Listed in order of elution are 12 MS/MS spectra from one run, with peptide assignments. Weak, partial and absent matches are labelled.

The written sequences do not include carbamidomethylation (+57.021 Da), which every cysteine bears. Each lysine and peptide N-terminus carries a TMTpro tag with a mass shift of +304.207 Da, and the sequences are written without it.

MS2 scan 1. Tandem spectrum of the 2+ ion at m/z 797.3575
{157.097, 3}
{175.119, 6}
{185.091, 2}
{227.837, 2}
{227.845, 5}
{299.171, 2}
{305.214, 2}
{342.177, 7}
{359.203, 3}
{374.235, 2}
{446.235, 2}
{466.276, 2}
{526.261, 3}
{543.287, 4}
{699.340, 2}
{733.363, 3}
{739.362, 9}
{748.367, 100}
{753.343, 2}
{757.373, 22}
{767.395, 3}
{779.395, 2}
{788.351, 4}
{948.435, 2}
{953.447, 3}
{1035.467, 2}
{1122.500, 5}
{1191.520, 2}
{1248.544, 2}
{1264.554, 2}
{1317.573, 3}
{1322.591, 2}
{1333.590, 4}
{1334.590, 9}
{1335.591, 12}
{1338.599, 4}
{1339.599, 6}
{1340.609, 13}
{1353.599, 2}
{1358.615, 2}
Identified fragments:
m/z 175.119: y1 +R
m/z 359.203: y3 +PS
m/z 446.235: y4 +S
m/z 543.287: y5 +P
m/z 948.435: y10
m/z 1035.467: y11 +S
m/z 1122.500: y12 +S
m/z 342.177: y3-NH3
m/z 526.261: y5-NH3
m/z 953.447: b8-H3PO4
m/z 748.367: p-H3PO4^2+
m/z 788.351: p-H2O^2+
m/z 157.097: int. SP-CO
m/z 185.091: int. SP
m/z 305.214: tag ion
Candidate peptides:
* S(ph)SSSSSGSPSPSR (98%)
Calculated monoisotopic mass: 1592.7004 Da
Cleavage: one end was not made by the enzyme
Residues whose order the peaks leave open: S4-S8, P11-S12

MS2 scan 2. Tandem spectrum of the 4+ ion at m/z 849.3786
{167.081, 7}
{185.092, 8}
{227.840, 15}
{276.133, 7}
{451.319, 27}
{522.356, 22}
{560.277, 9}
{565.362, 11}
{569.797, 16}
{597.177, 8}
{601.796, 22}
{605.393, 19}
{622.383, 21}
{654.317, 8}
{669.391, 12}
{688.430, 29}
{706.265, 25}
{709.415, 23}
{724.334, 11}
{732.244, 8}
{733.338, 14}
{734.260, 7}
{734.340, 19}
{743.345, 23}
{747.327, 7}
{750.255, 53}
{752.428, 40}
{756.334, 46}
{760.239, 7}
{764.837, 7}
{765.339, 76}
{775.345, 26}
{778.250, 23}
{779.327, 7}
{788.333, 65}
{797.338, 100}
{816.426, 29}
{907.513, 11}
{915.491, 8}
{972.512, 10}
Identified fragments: none made
Candidate peptides: none found

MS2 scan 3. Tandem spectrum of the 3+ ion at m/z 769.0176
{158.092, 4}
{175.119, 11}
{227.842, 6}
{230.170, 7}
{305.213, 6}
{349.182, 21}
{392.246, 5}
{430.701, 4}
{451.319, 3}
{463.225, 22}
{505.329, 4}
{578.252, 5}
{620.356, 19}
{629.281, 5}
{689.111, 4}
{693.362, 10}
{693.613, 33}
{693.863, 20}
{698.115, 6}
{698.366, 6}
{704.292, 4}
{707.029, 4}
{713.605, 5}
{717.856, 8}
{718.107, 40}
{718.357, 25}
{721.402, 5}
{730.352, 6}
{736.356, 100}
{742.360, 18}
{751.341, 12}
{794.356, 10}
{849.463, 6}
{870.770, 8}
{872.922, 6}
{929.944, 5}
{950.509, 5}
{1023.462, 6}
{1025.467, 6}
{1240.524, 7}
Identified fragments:
m/z 175.119: y1 +R
m/z 349.182: y3 +SS
m/z 463.225: y4 +N
m/z 578.252: y5 +N(deam)
m/z 392.246: b1 +S
m/z 505.329: b2 +I
m/z 620.356: b3 +D
m/z 721.402: b4 +T
m/z 849.463: b5 +Q
m/z 950.509: b6 +T
m/z 158.092: y1-NH3
m/z 704.292: y7-H3PO4
m/z 430.701: y8-H3PO4^2+
m/z 629.281: y13-H3PO4^2+
m/z 794.356: y16-H3PO4^2+
m/z 872.922: b15-H3PO4^2+
m/z 929.944: b16-H3PO4^2+
m/z 736.356: p-H3PO4^3+
m/z 305.213: tag ion
Candidate peptides:
* SIDTQTPGGADRGS(ph)N(deam)NSSR (85%)
* another sequence or form (15%)
Calculated monoisotopic mass: 2304.0304 Da
Residues whose order the peaks leave open: P7-S14

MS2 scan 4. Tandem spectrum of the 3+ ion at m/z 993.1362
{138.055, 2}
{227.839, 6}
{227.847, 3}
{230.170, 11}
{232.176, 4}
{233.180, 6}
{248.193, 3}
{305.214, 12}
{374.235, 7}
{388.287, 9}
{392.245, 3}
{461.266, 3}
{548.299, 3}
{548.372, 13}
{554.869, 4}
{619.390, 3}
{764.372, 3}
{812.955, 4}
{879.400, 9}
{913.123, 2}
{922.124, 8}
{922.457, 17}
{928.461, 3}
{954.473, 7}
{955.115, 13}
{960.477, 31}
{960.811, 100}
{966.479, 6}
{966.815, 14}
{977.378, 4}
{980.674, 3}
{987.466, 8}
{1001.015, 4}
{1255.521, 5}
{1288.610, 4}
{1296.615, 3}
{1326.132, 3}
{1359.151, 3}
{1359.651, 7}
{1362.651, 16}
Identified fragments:
m/z 548.372: y2 +KP
m/z 980.674: y3 +K
m/z 554.869: y4^2+ +Q
m/z 619.390: y5^2+ +E
m/z 812.955: y8^2+ +EEE
m/z 1001.015: y12^2+
m/z 392.245: b1 +S
m/z 977.378: b6
m/z 461.266: b2-H3PO4
m/z 548.299: b3-H3PO4
m/z 764.372: b5-H3PO4
m/z 879.400: b6-H3PO4
m/z 1255.521: b10-H3PO4
m/z 960.477: p-H3PO4^3+
m/z 987.466: p-NH3^3+
m/z 305.214: tag ion
m/z 960.811: p-H3PO4^3+ isotope
Candidate peptides:
* SS(ph)SSEDSSSDEEEEQKKP (45%)
* SSS(ph)SEDSSSDEEEEQKKP (35%)
* SSSS(ph)EDSSSDEEEEQKKP (10%)
* S(ph)SSSEDSSSDEEEEQKKP (10%)
Same sequence; the site is what is uncertain.

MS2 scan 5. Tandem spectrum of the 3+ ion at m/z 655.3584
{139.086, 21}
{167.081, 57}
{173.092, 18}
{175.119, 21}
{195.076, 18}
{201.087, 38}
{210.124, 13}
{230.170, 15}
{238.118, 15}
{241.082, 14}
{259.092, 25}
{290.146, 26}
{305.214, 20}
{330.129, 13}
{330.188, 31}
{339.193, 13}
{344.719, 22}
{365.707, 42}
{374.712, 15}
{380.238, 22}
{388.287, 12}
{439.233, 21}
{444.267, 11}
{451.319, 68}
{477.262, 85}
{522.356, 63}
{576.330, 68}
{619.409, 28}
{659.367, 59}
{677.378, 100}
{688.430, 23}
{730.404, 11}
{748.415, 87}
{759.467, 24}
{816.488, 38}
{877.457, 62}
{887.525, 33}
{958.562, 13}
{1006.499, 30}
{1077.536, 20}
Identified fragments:
m/z 451.319: y1 +K
m/z 522.356: y2 +A
m/z 619.409: y3 +P
m/z 688.430: y4 +S(-h2o)
m/z 344.719: y4^2+
m/z 759.467: y5 +A
m/z 380.238: y5^2+
m/z 816.488: y6 +G
m/z 887.525: y7 +A
m/z 444.267: y7^2+
m/z 958.562: y8 +A
m/z 477.262: b2 +GD
m/z 576.330: b3 +V
m/z 677.378: b4 +T
m/z 748.415: b5 +A
m/z 877.457: b6 +E
m/z 1006.499: b7 +E
m/z 1077.536: b8 +A
m/z 659.367: b4-H2O
m/z 730.404: b5-H2O
m/z 139.086: int. S(-h2o)P-CO
m/z 167.081: int. S(-h2o)P
m/z 173.092: int. TA
m/z 201.087: int. AE
m/z 238.118: int. AS(-h2o)P
m/z 241.082: int. EE-H2O
m/z 259.092: int. EE
m/z 330.129: int. AEE
m/z 305.214: tag ion
Candidate peptides:
* GDVTAEEAAGAS(-h2o)PAK (90%)
Calculated monoisotopic mass: 1963.0508 Da
Residues whose order the peaks leave open: G1-D2

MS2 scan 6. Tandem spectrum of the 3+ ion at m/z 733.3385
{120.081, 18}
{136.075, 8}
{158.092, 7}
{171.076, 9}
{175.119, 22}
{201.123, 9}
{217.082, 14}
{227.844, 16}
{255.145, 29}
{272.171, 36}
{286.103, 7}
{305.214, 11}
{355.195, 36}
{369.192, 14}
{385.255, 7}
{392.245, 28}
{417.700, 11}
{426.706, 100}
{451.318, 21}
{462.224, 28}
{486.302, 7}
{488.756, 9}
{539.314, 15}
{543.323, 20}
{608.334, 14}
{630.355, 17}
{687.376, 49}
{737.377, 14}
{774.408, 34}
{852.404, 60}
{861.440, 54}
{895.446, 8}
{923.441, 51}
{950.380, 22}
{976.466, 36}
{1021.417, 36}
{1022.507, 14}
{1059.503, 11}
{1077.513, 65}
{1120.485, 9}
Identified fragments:
m/z 175.119: y1 +R
m/z 272.171: y2 +P
m/z 385.255: y3 +L
m/z 486.302: y4 +T
m/z 543.323: y5 +G
m/z 630.355: y6 +S
m/z 687.376: y7 +G
m/z 774.408: y8 +S
m/z 861.440: y9 +S
m/z 976.466: y10 +D
m/z 1077.513: y11 +T
m/z 392.245: b1 +S
m/z 539.314: b2 +F
m/z 950.380: b5 +S(ph)ED
m/z 1021.417: b6 +A
m/z 1120.485: b7 +V
m/z 158.092: y1-NH3
m/z 255.145: y2-NH3
m/z 1059.503: y11-H2O
m/z 608.334: b3-H3PO4
m/z 737.377: b4-H3PO4
m/z 852.404: b5-H3PO4
m/z 923.441: b6-H3PO4
m/z 1022.507: b7-H3PO4
m/z 201.123: int. VT
m/z 217.082: int. TD
m/z 120.081: imm. F
m/z 305.214: tag ion
Candidate peptides:
* SFS(ph)EDAVTDSSGSGTLPR with an M+1 precursor (99%)
Calculated monoisotopic mass: 2195.9908 Da
Residues whose order the peaks leave open: S3-D5

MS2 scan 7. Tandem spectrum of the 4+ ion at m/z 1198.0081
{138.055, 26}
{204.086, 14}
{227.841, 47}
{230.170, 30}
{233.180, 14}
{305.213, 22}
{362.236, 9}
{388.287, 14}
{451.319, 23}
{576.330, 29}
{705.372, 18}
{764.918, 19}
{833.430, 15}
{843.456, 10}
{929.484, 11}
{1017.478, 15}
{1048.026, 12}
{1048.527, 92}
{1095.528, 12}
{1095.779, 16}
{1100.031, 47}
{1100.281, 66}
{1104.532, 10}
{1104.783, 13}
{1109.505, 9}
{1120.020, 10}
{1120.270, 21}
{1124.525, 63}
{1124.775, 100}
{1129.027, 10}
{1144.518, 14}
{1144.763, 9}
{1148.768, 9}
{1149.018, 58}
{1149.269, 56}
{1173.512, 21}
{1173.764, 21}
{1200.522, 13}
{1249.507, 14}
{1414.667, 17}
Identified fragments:
m/z 451.319: y1 +K
m/z 764.918: y7^2+
m/z 1048.527: y12^2+
m/z 843.456: y13^3+ +K
m/z 929.484: y15^3+ +EE
m/z 362.236: b1 +G
m/z 576.330: b3 +VD
m/z 705.372: b4 +E
m/z 833.430: b5 +Q
m/z 1017.478: b7-H3PO4
m/z 1173.512: p-H3PO4^4+
m/z 305.213: tag ion
m/z 1173.764: p-H3PO4^4+ isotope
Candidate peptides:
* GVDEQS(ph)DS(ph)S(ph)EES(ph)EEEKPPEEDKEEEEEK (85%)
* another sequence or form (15%)
Calculated monoisotopic mass: 4788.0060 Da
Residues whose order the peaks leave open: V2-D3, S6-E13, P17-D21, K22-E27

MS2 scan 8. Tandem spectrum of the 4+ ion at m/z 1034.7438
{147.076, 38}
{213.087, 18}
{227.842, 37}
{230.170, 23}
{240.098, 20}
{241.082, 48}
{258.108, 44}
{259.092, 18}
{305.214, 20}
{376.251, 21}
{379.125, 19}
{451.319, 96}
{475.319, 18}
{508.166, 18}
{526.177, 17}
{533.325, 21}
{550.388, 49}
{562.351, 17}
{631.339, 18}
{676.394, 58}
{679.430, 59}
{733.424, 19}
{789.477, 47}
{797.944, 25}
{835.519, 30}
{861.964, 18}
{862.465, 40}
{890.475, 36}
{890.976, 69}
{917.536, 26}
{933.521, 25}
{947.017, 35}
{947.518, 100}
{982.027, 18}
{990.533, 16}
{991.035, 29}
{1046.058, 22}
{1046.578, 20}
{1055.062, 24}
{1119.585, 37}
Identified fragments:
m/z 451.319: y1 +K
m/z 550.388: y2 +V
m/z 679.430: y3 +E
m/z 835.519: y5 +GV
m/z 376.251: b1 +A
m/z 475.319: b2 +V
m/z 562.351: b3 +S
m/z 676.394: b4 +N
m/z 789.477: b5 +I
m/z 917.536: b6 +Q
m/z 1046.578: b7 +E
m/z 305.214: tag ion
Candidate peptides:
* AVSNIQENTQT(ph)PTVQEESEEEEVDETGVEVK (50%)
* AVSNIQENTQTPTVQEES(ph)EEEEVDETGVEVK (15%)
* AVSNIQENTQTPTVQEESEEEEVDET(ph)GVEVK (10%)
* AVSNIQENTQTPT(ph)VQEESEEEEVDETGVEVK (10%)
* another sequence or form (15%)
Same sequence; the site is what is uncertain.

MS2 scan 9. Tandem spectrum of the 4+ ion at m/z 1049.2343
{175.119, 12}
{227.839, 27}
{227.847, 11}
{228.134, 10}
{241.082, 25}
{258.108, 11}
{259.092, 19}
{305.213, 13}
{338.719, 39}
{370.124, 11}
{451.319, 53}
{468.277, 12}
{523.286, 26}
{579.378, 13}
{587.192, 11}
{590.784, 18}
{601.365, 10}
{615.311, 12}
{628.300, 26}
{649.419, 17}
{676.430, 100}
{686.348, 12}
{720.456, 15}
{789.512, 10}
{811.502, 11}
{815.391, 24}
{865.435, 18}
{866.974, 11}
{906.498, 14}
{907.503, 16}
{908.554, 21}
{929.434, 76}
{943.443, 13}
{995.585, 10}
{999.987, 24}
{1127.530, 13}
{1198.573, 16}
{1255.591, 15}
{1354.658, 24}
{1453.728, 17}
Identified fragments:
m/z 175.119: y1 +R
m/z 601.365: y5
m/z 811.502: y7 +PI
m/z 908.554: y8 +P
m/z 995.585: y9 +S
m/z 943.443: b15^2+
m/z 999.987: b16^2+ +L
m/z 305.213: tag ion
Candidate peptides:
* HLN(deam)GEEDAGGREDSILVNGACS(ph)DQSSDSPPILEAIR (60%)
* another sequence or form (40%)

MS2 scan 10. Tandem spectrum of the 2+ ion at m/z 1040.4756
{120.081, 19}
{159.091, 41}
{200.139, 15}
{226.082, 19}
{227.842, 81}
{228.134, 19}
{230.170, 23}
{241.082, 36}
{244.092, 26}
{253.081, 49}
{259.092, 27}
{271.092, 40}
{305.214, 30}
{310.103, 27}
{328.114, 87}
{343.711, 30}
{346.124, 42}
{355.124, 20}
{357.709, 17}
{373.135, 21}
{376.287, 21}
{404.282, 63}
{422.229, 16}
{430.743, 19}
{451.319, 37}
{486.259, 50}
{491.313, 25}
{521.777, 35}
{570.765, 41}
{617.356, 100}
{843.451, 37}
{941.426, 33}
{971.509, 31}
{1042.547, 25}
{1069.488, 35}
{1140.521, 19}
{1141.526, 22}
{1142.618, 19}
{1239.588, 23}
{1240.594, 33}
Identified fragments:
m/z 404.282: b1 +V
m/z 491.313: b2 +S
m/z 941.426: b6
m/z 1069.488: b7 +Q
m/z 1140.521: b8 +A
m/z 1239.588: b9 +V
m/z 617.356: b4-H3PO4
m/z 843.451: b6-H3PO4
m/z 971.509: b7-H3PO4
m/z 1042.547: b8-H3PO4
m/z 376.287: a1
m/z 355.124: int. EEN-H2O
m/z 373.135: int. EEN
m/z 305.214: tag ion
m/z 1141.526: b8 isotope
m/z 1240.594: b9 isotope
Candidate peptides:
* VSGS(ph)PEQAVEENLSSY (90%)
Calculated monoisotopic mass: 2078.9370 Da
Cleavage: one end was not made by the enzyme
Residues whose order the peaks leave open: G3-E6, E10-Y16

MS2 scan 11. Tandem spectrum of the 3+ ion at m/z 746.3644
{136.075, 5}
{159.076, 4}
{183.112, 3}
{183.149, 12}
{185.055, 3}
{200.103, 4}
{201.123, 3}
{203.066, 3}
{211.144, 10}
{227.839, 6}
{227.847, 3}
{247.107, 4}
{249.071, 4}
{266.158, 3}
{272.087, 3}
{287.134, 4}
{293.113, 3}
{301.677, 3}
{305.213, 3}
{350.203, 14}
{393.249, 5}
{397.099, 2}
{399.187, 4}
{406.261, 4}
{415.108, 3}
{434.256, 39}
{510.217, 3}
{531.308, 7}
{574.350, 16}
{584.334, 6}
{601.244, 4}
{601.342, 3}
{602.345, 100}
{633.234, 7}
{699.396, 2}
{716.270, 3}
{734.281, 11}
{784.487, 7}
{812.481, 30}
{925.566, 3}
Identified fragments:
m/z 249.071: y2 +DD
m/z 633.234: y6
m/z 734.281: y7 +T
m/z 434.256: b1 +E
m/z 531.308: b2 +P
m/z 602.345: b3 +A
m/z 699.396: b4 +P
m/z 812.481: b5 +L
m/z 925.566: b6 +L
m/z 415.108: y4-H2O
m/z 716.270: y7-H2O
m/z 584.334: b3-H2O
m/z 406.261: a1
m/z 574.350: a3
m/z 784.487: a5
m/z 159.076: int. SA
m/z 183.112: int. LS-H2O
m/z 183.149: int. PL-CO
m/z 185.055: int. DS(-h2o)
m/z 200.103: int. AQ
m/z 201.123: int. LS
m/z 203.066: int. SD
m/z 211.144: int. PL
m/z 272.087: int. SDS(-h2o)
m/z 287.134: int. SAQ
m/z 293.113: int. YE
m/z 136.075: imm. Y
m/z 305.213: tag ion
Candidate peptides:
* EPAPLLSAQYETLSDS(-h2o)DD (70%)
* EPAPLLSAQYETLS(-h2o)DSDD (10%)
* EPAPLLSAQYETLSD(-h2o)SDD (5%)
* another sequence or form (15%)
Same sequence; the site is what is uncertain.

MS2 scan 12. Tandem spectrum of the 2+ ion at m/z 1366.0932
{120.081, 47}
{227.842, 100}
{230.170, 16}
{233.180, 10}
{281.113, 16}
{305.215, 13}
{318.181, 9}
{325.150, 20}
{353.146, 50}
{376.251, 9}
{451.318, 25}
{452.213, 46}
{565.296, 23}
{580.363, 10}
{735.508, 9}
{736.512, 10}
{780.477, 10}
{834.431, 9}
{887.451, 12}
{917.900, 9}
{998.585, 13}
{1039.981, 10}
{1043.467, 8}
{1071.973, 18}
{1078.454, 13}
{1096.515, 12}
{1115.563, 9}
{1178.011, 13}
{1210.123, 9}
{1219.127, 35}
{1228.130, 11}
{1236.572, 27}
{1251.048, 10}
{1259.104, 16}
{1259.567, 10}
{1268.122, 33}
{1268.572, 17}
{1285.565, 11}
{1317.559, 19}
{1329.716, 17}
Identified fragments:
m/z 451.318: y1 +K
m/z 580.363: y2 +E
m/z 780.477: y4 +SI
m/z 998.585: y6 +FA
m/z 376.251: b1 +A
m/z 887.451: b7-H3PO4
m/z 1115.563: b9-H3PO4
m/z 120.081: imm. F
m/z 305.215: tag ion
Candidate peptides:
* ANS(ph)GGVDLDS(ph)S(ph)GEFASIEK (65%)
* another sequence or form (35%)

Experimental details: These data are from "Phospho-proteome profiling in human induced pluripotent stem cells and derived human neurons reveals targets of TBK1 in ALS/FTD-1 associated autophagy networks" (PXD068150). This one is from Homo sapiens. The sample: method: TMTpro 18-plex, Orbitrap HCD MS2. The protease here was trypsin. Which fragmentation method? HCD.